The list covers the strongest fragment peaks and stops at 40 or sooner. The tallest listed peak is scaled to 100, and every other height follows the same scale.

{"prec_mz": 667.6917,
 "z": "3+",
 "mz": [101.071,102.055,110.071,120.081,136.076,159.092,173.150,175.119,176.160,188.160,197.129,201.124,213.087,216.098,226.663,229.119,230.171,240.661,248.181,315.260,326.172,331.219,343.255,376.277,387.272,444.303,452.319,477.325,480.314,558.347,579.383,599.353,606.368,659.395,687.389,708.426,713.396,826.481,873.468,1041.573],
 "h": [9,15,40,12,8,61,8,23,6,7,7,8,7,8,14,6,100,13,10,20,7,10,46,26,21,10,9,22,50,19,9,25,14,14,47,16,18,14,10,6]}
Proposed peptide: (tmt)-TLNEWSSQINPDLVR (almost certain)
PTMs: a TMT 6/10/11-plex tag on the N-terminus; Molecular formula: C85[13C]4H142N23[15N]O28; Share of listed intensity explained: 53%; Bond coverage: 11 of 14; Protein's organism: Homo sapiens; Order not fixed by the main ion series: S7-Q8, P11-D12, L13-V14
Identified fragments: imm. Q 101.071, imm. E 102.055, imm. W 159.092, y1 175.119, whole tag 230.171, internal PDL 326.172, b1 331.219, y3 387.272, b2 444.303, b3 558.347, y5 599.353, a4 659.395, b4 687.389, y6 713.396, y7 826.481, b5 873.468, y9 1041.573

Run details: Organism(s): Homo sapiens. Sample conditions: strain: iPSC line with NKX2-1 GFP and SFTPC tdTomato reporters; material: iPSC-derived alveolar epithelial type 2 cells; genotype: doxycycline-inducible KRAS G12D in AAVS1; extract: whole proteome; tmt mix: doxycycline vs vehicle. Proteins were cut into peptides with trypsin. The peptides were measured on Q Exactive HF-X. Processing: isotope clusters collapsed and converted to charge 1; other peaks left as measured.